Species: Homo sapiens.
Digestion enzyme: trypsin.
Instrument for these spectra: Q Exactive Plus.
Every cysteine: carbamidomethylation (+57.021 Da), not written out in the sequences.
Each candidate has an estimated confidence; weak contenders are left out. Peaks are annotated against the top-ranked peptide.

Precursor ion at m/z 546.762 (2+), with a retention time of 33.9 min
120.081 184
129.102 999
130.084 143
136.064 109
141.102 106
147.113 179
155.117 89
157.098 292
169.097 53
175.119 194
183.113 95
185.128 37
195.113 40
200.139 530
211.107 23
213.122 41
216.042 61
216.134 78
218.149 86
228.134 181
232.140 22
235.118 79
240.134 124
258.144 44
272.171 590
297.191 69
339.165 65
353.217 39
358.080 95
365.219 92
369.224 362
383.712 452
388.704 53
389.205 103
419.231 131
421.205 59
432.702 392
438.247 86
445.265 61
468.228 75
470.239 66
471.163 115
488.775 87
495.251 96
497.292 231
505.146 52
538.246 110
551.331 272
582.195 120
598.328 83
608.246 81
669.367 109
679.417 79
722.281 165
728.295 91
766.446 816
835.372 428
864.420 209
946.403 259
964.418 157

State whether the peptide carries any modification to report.
Yes. The peptide carries the following: phosphorylation on Y5.

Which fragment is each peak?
{"147.113": "y1", "218.149": "y2", "365.219": "y3", "608.246": "y4", "835.372": "y6", "964.418": "y7", "258.144": "b2", "728.295": "b5", "946.403": "b7", "129.102": "y1-H2O", "130.084": "y1-NH3", "200.139": "y2-H2O", "240.134": "b2-H2O", "353.217": "b3-H2O", "538.246": "p-NH3++", "471.163": "internal-LNY[Phospho]", "505.146": "internal-NY[Phospho]F", "120.081": "F immonium", "216.042": "Y(ph) immonium"}

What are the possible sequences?
KELNY[Phospho]FAK
Conf.: 0.99
Alternatives: -